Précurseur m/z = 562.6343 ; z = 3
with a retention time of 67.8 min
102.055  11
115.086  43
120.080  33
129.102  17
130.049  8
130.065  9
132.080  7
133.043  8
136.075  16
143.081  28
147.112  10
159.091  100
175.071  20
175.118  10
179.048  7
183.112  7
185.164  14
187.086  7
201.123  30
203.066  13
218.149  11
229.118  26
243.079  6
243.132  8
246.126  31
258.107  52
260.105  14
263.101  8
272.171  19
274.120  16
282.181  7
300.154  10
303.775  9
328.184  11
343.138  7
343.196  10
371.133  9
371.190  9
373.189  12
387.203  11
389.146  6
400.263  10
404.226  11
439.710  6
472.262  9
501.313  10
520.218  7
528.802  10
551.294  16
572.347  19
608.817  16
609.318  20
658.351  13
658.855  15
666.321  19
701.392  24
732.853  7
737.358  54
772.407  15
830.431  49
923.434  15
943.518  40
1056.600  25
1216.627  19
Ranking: {"AADLVC[+57.0215]LLEEATKPR": 0.99}
Modified residues: carbamidomethylation on C6
Elemental formula: C72H124N20O24S
Mass error: -0.4 ppm
Explained intensity: 47%
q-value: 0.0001
Order not fixed by the main ion series: none
Interpreted peaks:
- immonium E, 102.055
- a2, 115.086
- immonium C(cam), 133.043
- b2, 143.081
- y1, 175.118
- b3, 258.107
- y2, 272.171
- int(ADL), 300.154
- int(DLV), 328.184
- a4, 343.196
- b4, 371.190
- int(LVC[+57.0215]), 373.189
- int(C[+57.0215]LL), 387.203
- y3, 400.263
- y8 2+, 472.262
- y4, 501.313
- y9 2+, 528.802
- y5, 572.347
- y10 2+, 608.817
- y10 2+ isotope, 609.318
- y11 2+, 658.351
- y11 2+ isotope, 658.855
- y6, 701.392
- y13 2+, 772.407
- y7, 830.431
- y8, 943.518
- y9, 1056.600
- y10, 1216.627

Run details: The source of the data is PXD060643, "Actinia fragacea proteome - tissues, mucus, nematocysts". Species: Actinia fragacea. The sample: extract: SDT buffer protein extract, trypsin digest. The digestion used trypsin. Tandem mass spectra were obtained on Q Exactive HF by means of HCD fragmentation.